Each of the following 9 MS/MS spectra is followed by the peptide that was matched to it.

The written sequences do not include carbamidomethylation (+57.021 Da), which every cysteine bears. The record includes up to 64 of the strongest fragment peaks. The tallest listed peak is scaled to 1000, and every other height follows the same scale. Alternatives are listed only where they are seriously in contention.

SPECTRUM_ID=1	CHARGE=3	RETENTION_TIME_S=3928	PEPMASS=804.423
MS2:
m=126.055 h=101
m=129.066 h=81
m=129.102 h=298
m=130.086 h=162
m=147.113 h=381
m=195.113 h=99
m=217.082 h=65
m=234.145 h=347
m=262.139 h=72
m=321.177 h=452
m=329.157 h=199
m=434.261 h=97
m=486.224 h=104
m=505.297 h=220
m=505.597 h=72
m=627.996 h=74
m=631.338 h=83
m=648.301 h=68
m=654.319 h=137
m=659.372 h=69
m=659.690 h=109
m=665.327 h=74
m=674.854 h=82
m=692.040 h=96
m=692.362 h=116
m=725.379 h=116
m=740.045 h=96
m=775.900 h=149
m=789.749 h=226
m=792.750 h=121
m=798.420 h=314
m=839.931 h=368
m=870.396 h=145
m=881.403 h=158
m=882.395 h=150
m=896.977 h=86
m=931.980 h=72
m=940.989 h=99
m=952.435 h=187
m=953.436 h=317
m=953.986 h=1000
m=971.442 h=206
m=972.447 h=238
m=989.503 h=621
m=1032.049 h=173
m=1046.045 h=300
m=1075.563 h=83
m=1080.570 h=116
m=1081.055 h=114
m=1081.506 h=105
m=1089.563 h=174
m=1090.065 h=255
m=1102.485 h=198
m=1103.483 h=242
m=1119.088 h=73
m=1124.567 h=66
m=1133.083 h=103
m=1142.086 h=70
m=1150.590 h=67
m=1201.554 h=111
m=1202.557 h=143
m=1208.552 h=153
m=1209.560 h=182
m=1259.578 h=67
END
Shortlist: {"TSQTRSRVTMISTTQLDALSSK": "90%"}
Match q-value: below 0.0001
Protein: THO complex subunit 1 (LOC113497534, A0A7E5VXS5)
Peak labels:
147.113 y_1
234.145 y_2
321.177 y_3
434.261 y_4
505.297 y_5
1150.590 y_11
631.338 b_11^2
674.854 b_12^2
725.379 b_13^2
775.900 b_14^2
839.931 b_15^2
953.986 b_17^2
989.503 b_18^2
1046.045 b_19^2
1089.563 b_20^2
1133.083 b_21^2
129.102 y_1-18
130.086 y_1-17
1081.055 b_20-17^2
1124.567 b_21-17^2
798.420 precursor-18^3
1090.065 b_20^2+i

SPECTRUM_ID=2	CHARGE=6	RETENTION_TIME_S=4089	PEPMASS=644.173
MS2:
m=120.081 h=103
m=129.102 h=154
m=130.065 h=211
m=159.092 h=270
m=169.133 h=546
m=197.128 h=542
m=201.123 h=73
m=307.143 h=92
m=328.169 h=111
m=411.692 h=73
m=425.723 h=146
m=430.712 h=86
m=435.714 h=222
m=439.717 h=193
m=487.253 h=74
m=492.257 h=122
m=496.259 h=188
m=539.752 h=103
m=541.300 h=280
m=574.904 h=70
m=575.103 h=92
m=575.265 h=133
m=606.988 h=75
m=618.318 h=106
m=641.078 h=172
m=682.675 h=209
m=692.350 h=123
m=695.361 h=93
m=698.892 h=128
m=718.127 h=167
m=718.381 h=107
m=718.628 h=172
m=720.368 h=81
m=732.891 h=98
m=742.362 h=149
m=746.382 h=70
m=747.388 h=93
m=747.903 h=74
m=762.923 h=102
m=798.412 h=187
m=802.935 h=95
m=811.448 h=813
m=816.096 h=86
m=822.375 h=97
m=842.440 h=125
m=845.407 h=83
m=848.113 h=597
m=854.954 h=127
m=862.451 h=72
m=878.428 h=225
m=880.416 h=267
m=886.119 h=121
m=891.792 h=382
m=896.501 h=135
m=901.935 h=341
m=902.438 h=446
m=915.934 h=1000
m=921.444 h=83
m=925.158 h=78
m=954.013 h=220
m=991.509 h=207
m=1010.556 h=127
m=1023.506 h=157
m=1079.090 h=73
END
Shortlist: {"KPHNQSWLPVMPNSSHLDAVPQATQISRSRVHNK": "90%"}
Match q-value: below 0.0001
Protein: SWI/SNF-related matrix-associated actin-dependent regulator of chromatin subfamily B member 1-A isoform X1 (LOC113503098, A0A7E5WKR5)
Peak labels:
698.892 y_12^2
762.923 y_13^2
811.448 y_14^2
541.300 y_14^3
954.013 y_17^2
1010.556 y_18^2
1079.090 y_19^2
848.113 y_23^3
891.792 y_24^3
692.350 b_6
878.428 b_7
439.717 b_7^2
991.509 b_8
496.259 b_8^2
129.102 y_1-18
802.935 y_14-17^2
430.712 b_7-18^2
487.253 b_8-18^2
328.169 internal-PVM
159.092 W immonium

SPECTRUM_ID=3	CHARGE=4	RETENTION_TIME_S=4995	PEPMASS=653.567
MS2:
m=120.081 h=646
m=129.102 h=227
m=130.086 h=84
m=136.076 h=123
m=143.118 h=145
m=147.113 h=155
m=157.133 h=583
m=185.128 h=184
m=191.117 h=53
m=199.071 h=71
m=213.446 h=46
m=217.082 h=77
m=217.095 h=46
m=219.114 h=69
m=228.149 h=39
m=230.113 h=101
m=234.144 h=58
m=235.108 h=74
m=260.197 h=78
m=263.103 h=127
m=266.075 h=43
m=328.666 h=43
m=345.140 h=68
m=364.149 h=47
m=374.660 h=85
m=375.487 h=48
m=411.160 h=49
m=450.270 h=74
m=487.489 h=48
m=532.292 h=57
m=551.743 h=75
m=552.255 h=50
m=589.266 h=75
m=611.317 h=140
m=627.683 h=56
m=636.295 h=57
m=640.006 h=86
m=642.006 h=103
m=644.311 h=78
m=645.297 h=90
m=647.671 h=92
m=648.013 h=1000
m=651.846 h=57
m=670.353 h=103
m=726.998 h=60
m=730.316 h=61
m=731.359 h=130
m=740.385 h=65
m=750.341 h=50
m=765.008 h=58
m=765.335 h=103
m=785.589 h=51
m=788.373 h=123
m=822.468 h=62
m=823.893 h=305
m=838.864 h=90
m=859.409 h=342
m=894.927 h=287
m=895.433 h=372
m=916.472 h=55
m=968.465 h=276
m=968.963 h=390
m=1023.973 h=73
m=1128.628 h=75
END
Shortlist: {"ALFDTQFAAADTDRDGFVSGHEIK": "90%"}
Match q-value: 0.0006
Protein: Epidermal growth factor receptor substrate 15-like 1 (LOC113501223, A0A7E5WBN4)
Peak labels:
147.113 y_1
260.197 y_2
670.353 y_6
788.373 y_14^2
823.893 y_15^2
859.409 y_16^2
894.927 y_17^2
968.465 y_18^2
185.128 b_2
129.102 y_1-18
130.086 y_1-17
1023.973 y_19-17^2
157.133 a_2
345.140 internal-DTQ
364.149 internal-FDT
411.160 internal-SGHE
120.081 F immonium
895.433 y_17^2+i
968.963 y_18^2+i

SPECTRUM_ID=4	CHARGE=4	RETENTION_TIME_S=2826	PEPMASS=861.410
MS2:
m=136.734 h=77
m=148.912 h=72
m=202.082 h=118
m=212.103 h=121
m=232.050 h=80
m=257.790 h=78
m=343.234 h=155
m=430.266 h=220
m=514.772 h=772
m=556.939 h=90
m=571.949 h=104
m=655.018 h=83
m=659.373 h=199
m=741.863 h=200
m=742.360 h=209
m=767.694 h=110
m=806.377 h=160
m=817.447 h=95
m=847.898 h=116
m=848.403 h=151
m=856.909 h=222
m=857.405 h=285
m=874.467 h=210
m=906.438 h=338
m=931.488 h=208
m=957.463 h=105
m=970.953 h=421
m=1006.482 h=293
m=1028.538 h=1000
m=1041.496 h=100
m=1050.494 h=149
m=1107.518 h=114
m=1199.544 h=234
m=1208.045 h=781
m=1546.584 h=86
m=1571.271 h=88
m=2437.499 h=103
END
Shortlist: {"TSPSRRPLSQPCDETVEASNSDPGGSASAASPVK": "90%"}
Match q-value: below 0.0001
Protein: Triple functional domain protein isoform X1 (LOC113504138, A0A7E5WN24)
Peak labels:
343.234 y_3
430.266 y_4
659.373 y_7
817.447 y_9
874.467 y_10
931.488 y_11
1028.538 y_12
514.772 y_12^2
741.863 b_13^2
806.377 b_14^2
856.909 b_15^2
906.438 b_16^2
970.953 b_17^2
1006.482 b_18^2
1208.045 b_22^2
857.405 y_19-17^2
847.898 b_15-18^2
848.403 b_15-17^2
1041.496 b_19-17^2
1199.544 b_22-17^2
202.082 internal-SN
212.103 internal-PGG
742.360 b_13^2+i

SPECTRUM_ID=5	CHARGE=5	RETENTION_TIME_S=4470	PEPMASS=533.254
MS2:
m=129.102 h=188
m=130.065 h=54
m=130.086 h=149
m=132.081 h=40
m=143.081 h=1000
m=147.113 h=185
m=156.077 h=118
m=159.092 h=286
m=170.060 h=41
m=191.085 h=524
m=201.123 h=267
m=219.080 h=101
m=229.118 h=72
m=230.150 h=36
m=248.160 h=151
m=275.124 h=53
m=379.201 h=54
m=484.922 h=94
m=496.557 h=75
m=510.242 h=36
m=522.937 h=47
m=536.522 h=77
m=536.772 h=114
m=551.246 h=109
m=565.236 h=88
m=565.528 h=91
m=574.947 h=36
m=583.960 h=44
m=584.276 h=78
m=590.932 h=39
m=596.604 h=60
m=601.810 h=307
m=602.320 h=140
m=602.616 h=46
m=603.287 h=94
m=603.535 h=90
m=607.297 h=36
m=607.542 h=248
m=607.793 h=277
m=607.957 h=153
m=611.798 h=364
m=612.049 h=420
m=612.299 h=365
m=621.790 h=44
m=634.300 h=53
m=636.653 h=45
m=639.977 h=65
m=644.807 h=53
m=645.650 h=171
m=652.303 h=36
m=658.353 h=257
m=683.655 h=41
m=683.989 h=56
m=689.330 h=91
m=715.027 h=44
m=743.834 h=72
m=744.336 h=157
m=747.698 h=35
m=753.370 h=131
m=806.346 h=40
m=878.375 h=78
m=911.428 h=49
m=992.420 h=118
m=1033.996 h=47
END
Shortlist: {"SMWDGRSFENHLSGRAHAIMMTK": "99%"}
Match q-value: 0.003
Protein: Zinc finger protein on ecdysone puffs isoform X1 (LOC113494806, A0A7E5VLA1)
Peak labels:
147.113 y_1
248.160 y_2
379.201 y_3
510.242 y_4
601.810 y_11^2
658.353 y_12^2
484.922 y_13^3
522.937 y_14^3
715.027 y_19^3
753.370 y_20^3
219.080 b_2
129.102 y_1-18
130.086 y_1-17
230.150 y_2-18
191.085 a_2
159.092 W immonium

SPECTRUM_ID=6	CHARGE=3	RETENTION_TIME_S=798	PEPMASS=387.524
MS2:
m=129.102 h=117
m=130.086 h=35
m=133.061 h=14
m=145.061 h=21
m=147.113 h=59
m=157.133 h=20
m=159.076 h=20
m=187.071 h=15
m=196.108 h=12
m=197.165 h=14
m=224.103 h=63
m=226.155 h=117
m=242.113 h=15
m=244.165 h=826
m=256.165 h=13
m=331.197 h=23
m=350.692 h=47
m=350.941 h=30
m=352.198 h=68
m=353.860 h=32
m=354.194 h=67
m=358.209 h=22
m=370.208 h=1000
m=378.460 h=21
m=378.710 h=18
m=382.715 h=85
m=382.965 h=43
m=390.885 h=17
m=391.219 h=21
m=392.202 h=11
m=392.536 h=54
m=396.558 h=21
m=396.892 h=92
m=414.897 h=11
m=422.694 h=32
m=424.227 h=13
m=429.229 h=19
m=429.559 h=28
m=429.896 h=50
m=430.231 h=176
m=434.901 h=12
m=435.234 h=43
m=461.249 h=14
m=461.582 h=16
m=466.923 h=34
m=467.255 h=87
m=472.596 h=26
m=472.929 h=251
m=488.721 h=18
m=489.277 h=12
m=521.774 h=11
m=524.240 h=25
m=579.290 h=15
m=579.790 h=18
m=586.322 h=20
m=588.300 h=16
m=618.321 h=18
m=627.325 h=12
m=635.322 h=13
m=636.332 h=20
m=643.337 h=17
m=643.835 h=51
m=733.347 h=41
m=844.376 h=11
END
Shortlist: {"IADQDEDRAK": "90%"}
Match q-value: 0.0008
Protein: Phosphorylase b kinase regulatory subunit (LOC113507984, A0A7E5X2P8)
Peak labels:
147.113 y_1
489.277 y_4
618.321 y_5
733.347 y_6
488.721 y_8^2
524.240 y_9^2
129.102 y_1-18
130.086 y_1-17
844.376 y_7-17
422.694 y_7-17^2
157.133 a_2

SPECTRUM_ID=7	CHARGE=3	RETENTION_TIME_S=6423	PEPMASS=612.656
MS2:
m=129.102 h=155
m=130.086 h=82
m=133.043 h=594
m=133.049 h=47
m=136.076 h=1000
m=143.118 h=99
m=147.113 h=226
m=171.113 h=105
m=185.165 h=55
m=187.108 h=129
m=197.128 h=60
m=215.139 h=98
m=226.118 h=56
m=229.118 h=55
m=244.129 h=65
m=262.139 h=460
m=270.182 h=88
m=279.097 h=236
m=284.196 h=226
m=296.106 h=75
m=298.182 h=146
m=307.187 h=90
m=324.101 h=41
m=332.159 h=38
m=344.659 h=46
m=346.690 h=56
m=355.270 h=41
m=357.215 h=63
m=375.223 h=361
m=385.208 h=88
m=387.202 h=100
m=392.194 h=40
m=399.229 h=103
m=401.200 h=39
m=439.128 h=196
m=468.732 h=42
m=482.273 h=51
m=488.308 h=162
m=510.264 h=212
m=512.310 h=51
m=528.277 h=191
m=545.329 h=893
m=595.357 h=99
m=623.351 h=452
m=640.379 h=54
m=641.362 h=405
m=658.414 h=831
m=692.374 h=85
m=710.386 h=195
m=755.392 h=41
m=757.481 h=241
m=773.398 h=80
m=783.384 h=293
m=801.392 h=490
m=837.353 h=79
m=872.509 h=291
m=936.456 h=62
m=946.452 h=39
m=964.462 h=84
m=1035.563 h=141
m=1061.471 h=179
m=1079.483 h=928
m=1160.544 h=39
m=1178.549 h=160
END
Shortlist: {"ELREICYDVLGLLDK": "99%"}
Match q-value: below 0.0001
Protein: 14-3-3 protein zeta (LOC113496323, A0A7E5VT04)
Peak labels:
147.113 y_1
262.139 y_2
375.223 y_3
488.308 y_4
545.329 y_5
658.414 y_6
757.481 y_7
872.509 y_8
1035.563 y_9
528.277 b_4
641.362 b_5
801.392 b_6
401.200 b_6^2
964.462 b_7
1079.483 b_8
1178.549 b_9
129.102 y_1-18
130.086 y_1-17
244.129 y_2-18
357.215 y_3-18
510.264 b_4-18
623.351 b_5-18
783.384 b_6-18
392.194 b_6-18^2
946.452 b_7-18
1061.471 b_8-18
1160.544 b_9-18
215.139 a_2
773.398 a_6
936.456 a_7
143.118 internal-LG-28
171.113 internal-LG
229.118 internal-LD
270.182 internal-VLG
279.097 internal-YD
284.196 internal-LGL
296.106 internal-CY-28
324.101 internal-CY
385.208 internal-DVLG
439.128 internal-CYD
133.043 C(cam) immonium
136.076 Y immonium

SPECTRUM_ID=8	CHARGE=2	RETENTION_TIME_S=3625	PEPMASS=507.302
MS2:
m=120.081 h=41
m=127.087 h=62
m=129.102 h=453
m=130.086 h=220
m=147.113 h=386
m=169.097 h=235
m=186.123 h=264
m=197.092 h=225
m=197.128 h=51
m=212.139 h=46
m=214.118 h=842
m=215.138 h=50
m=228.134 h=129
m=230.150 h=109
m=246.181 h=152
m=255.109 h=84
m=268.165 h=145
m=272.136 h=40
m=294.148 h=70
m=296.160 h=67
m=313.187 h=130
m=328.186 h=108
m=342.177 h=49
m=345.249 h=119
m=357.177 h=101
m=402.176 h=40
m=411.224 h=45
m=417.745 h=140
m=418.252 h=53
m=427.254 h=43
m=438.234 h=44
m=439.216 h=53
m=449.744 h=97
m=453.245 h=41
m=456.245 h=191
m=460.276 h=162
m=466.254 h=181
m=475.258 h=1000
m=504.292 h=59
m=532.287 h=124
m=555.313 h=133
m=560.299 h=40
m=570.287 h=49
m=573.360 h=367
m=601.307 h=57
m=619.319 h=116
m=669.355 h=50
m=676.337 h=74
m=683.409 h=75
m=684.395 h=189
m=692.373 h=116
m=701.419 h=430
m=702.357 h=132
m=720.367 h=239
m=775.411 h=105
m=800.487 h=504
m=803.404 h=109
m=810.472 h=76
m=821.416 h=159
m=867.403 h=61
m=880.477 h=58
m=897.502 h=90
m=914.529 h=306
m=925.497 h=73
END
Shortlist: {"VNVQLDVVK": "99%"}
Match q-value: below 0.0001
Protein: Ankyrin repeat domain-containing protein 17 isoform X1 (LOC113496677, A0A7E5VUF2)
Peak labels:
147.113 y_1
246.181 y_2
345.249 y_3
460.276 y_4
573.360 y_5
701.419 y_6
800.487 y_7
914.529 y_8
214.118 b_2
313.187 b_3
669.355 b_6
129.102 y_1-18
130.086 y_1-17
683.409 y_6-18
684.395 y_6-17
897.502 y_8-17
197.092 b_2-17
296.160 b_3-17
186.123 a_2
228.134 internal-VQ
328.186 internal-LDV
342.177 internal-NVQ
357.177 internal-QLD
427.254 internal-LDVV
456.245 internal-VQLD

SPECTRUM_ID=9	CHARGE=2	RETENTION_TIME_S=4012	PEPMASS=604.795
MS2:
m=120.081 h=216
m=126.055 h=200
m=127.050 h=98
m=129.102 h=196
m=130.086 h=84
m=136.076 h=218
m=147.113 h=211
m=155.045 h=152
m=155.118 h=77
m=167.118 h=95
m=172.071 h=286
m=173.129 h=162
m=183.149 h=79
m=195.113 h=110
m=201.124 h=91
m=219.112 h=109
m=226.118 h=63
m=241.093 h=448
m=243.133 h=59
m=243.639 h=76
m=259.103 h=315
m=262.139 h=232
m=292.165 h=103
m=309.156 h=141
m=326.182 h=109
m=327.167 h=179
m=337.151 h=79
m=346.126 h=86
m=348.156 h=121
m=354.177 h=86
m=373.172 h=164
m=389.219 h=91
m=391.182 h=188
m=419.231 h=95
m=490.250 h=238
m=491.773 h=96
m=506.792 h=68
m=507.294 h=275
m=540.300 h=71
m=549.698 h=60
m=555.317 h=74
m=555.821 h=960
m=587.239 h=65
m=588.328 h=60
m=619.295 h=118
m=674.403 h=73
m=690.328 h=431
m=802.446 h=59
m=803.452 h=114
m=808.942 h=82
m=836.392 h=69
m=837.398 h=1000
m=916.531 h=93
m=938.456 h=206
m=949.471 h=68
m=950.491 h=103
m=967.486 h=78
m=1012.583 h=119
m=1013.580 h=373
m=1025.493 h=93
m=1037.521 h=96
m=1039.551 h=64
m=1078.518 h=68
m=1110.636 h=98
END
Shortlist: {"GNSIFAEVEDK": "99%"}
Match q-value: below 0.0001
Protein: Protein Spindly (LOC113495390, A0A7E5VNI9)
Peak labels:
147.113 y_1
262.139 y_2
391.182 y_3
490.250 y_4
619.295 y_5
690.328 y_6
837.398 y_7
950.491 y_8
1037.521 y_9
172.071 b_2
259.103 b_3
129.102 y_1-18
130.086 y_1-17
373.172 y_3-18
337.151 y_6-17^2
155.045 b_2-17
241.093 b_3-18
354.177 b_4-18
173.129 internal-SI-28
201.124 internal-SI
219.112 internal-FA
348.156 internal-FAE
419.231 internal-SIFA
120.081 F immonium

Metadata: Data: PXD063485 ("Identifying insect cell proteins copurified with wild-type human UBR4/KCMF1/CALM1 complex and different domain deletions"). The analysed material came from Trichoplusia ni. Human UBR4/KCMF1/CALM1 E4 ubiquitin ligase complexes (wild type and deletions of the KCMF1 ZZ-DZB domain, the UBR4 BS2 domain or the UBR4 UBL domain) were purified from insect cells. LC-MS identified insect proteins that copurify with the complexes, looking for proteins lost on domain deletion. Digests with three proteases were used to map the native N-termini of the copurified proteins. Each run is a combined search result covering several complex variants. The sample: strain: High Five cells; material: purified recombinant human UBR4/KCMF1/CALM1 complex with copurified insect proteins; extract: HisTrap affinity and size-exclusion purification. Proteolytic enzyme: trypsin. The instrument in this experiment was Orbitrap Exploris 480; ions were fragmented by HCD.